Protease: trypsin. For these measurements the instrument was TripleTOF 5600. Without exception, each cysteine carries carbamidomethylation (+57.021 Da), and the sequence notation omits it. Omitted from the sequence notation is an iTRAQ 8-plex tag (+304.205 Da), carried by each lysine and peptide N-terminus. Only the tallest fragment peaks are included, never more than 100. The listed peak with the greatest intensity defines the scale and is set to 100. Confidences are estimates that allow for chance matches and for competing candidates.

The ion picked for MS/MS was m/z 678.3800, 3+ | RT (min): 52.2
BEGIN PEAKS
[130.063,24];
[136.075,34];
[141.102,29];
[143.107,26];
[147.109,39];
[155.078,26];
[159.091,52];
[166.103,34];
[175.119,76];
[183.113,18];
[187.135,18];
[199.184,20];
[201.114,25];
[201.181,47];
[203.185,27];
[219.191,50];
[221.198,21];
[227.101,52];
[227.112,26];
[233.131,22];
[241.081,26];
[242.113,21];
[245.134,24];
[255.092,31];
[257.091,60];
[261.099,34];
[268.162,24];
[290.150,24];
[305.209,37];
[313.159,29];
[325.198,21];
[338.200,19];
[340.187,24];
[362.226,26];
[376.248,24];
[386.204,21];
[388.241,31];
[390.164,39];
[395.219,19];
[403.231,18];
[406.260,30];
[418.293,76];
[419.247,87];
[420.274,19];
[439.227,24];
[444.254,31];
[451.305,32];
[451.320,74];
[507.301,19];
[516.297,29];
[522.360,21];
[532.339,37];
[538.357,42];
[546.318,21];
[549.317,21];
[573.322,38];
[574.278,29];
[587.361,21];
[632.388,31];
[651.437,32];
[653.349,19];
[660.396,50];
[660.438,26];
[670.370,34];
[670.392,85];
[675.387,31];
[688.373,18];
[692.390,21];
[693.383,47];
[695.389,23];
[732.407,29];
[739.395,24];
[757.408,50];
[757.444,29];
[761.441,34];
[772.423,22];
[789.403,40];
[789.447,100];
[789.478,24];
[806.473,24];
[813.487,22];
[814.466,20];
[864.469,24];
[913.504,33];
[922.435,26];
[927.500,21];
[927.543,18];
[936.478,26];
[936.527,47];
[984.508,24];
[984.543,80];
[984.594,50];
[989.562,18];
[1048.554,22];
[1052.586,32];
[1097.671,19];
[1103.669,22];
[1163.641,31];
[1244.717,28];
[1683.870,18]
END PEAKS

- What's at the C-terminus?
  It is arginine (R).

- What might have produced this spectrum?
  NLQEFLGGLSPGILDR (prob. 0.99)

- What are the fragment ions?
  175.119,y1
242.113,internal SPG
290.150,y2
386.204,y3-NH3
403.231,y3
419.247,b1
532.339,b2
549.317,y11++
653.349,y6-NH3
660.396,b3
670.392,y6
739.395,y7-H2O
757.408,y7
772.423,b4-NH3
789.447,b4
927.543,y9
936.527,b5
984.543,y10
1163.641,b8
1244.717,y12

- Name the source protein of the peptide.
  General transcription factor IIH subunit 4 (GTF2H4, A0ABI7YH03), residues 19 to 34.

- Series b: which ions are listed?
  b1, b2, b3, b4, b5 and b8.

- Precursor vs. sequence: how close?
  m/z (calc) = 678.3826; error = -3.8 ppm.